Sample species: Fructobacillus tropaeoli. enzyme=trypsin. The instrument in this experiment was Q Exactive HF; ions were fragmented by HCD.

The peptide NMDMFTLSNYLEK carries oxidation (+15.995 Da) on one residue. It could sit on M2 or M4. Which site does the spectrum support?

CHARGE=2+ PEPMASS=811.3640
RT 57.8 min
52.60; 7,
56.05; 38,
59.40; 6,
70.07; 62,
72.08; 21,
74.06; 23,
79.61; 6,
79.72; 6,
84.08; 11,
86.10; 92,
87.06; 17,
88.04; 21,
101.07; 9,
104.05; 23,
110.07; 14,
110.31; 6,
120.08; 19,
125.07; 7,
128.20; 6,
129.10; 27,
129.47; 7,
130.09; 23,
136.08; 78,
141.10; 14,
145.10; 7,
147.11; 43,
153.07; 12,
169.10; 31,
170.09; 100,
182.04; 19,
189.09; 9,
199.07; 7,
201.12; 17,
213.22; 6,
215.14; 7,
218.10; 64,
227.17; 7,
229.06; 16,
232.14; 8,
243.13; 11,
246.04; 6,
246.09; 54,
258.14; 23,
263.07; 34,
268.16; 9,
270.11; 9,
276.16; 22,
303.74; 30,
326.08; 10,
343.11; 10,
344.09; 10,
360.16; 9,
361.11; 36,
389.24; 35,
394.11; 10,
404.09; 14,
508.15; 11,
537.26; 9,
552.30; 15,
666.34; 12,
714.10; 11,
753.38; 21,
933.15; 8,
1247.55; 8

Result: site M4, NMDM[+15.9949]FTLSNYLEK. Ion evidence (b2 at 246.09 and b3 at 361.11) fits M4, not M2.

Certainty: 99%
Fragment ions: 74.06 imm(T) | 84.08 imm(K-NH3) | 86.10 imm(L/I) | 87.06 a1 | 88.04 imm(D) | 104.05 imm(M) | 120.08 imm(F) | 129.10 y1-H2O | 130.09 y1-NH3 | 136.08 imm(Y) | 147.11 y1 | 201.12 int LS | 215.14 int TL | 218.10 a2 | 229.06 b2-NH3 | 243.13 int LE | 246.09 b2 | 258.14 y2-H2O | 263.07 int DM[+15.9949] | 276.16 y2 | 343.11 b3-H2O | 344.09 b3-NH3 | 361.11 b3 | 389.24 y3 | 394.11 int MDM[+15.9949] | 508.15 b4 | 552.30 y4 | 666.34 y5 | 753.38 y6